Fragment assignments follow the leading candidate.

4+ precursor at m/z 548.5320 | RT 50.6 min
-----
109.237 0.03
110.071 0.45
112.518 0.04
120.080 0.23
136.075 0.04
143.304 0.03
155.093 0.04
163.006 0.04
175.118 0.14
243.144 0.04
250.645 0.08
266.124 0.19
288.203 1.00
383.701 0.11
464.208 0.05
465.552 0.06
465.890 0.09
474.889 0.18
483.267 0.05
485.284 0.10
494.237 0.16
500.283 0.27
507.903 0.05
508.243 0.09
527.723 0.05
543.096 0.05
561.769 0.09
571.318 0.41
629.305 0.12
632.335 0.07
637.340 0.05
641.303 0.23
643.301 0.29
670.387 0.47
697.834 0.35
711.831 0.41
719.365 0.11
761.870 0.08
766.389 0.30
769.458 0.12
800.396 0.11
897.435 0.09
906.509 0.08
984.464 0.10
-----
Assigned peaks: y1 +R (175.118), y2 +L (288.203), y4 +PD (500.283), y4²⁺ (250.645), y5 +A (571.318), y6 +V (670.387), y7 +V (769.458), y8 +H (906.509), y11²⁺ +HGY (632.335), y13²⁺ +SS (719.365), b2 +HQ (266.124), b4 +ID (494.237), b5 +F (641.303), b10²⁺ (561.769), b11²⁺ +Y (643.301), b12²⁺ +H (711.831), b12³⁺ (474.889), H immonium (110.071), F immonium (120.080), Y immonium (136.075)
Proposed sequence: HQIDFLSSHGYHVVAPDLR (prob. 0.99)
Modifications: none | Calculated mass: 2190.0970 Da | Precursor error: +0.8 ppm | Matched intensity: 70% | Cleavages seen: 13 of 18 | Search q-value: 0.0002 | Order not shown by the fragments: H1-Q2, I3-D4, H9-G10, P16-D17

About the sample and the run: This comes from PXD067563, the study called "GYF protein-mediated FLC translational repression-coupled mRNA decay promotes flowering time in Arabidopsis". The sample was taken from Arabidopsis thaliana. Experimental condition: material: seedlings; time: 1 week old; genotype: gyf-1 complemented with pGYF1-GYF1-GFP; treatment: GFP-Trap pull-down; extract: GFP-Trap immunoprecipitate, on-bead digest. The sample was digested using trypsin. The peptide ions were fragmented by HCD; the mass spectrometer was Orbitrap Eclipse.